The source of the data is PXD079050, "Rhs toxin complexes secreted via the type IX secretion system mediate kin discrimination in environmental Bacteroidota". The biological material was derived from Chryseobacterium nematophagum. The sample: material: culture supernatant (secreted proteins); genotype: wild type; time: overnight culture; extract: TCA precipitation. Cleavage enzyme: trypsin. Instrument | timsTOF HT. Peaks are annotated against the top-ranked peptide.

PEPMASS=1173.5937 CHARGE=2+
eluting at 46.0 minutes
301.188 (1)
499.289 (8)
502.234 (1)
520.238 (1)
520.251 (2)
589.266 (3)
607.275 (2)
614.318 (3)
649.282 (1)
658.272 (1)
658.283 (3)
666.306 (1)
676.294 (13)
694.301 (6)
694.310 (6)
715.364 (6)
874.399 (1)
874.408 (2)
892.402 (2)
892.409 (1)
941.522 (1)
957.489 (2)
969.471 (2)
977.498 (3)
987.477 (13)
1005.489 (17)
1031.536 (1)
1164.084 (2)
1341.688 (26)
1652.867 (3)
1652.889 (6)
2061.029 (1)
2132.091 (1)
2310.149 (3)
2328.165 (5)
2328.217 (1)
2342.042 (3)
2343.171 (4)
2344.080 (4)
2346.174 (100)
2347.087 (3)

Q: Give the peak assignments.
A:
m/z 301.188: y3 +PGK
m/z 499.289: y5 +PT
m/z 614.318: y6 +D
m/z 715.364: y7 +T
m/z 941.522: y9 +LI
m/z 1341.688: y13
m/z 1652.867: y16 +PTI
m/z 957.489: y19++ +SSS
m/z 2061.029: y20 +F
m/z 2132.091: y21 +A
m/z 520.238: b5
m/z 607.275: b6 +S
m/z 694.301: b7 +S
m/z 892.402: b9 +PT
m/z 1005.489: b10 +I
m/z 502.234: b5-H2O
m/z 589.266: b6-H2O
m/z 676.294: b7-H2O
m/z 874.399: b9-H2O
m/z 987.477: b10-H2O
m/z 666.306: a7
m/z 977.498: a10
m/z 2346.174: prec

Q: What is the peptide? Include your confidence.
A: VDAFSSSPTIPSSQ[Deamidated]LITDPTPGK
Est. probability: 0.95

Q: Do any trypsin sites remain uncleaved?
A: No, none.

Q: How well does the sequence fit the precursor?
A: With a calculated m/z of 1173.5892, the error comes to +3.8 ppm.